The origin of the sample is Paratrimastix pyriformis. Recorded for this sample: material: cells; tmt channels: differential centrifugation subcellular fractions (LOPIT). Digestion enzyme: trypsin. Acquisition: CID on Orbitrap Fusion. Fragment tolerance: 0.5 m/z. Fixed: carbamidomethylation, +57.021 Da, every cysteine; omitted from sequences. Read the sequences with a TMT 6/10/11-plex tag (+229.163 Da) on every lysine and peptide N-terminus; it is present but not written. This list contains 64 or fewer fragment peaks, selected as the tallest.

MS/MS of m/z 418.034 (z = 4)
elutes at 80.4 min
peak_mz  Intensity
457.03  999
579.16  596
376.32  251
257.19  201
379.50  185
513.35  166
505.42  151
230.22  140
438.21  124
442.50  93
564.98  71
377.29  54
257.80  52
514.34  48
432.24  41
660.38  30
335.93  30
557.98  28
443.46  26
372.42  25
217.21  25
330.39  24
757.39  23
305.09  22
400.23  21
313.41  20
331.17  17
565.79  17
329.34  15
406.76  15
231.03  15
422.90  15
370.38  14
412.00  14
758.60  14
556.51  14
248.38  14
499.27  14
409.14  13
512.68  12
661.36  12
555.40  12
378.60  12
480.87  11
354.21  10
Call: VIIKPFHK
Estimated probability: 0.99
Other candidates: none
Bonds covered: 5 of 7
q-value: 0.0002
From protein: Transcription elongation factor SPT5 (PAPYR_9632, A0ABQ8U7U9)
Position in protein: 408-415
Observed mass: 1668.107 Da
Order taken from the database: V1-I3
Interpreted peaks: 257.19: y2^2, 376.32: y1, 377.29: y1 isotope, 379.50: y4^2, 457.03: b4^2, 505.42: b5^2, 513.35: y2, 514.34: y2 isotope, 557.98: y5^2, 579.16: b6^2, 660.38: y3, 661.36: y3 isotope, 757.39: y4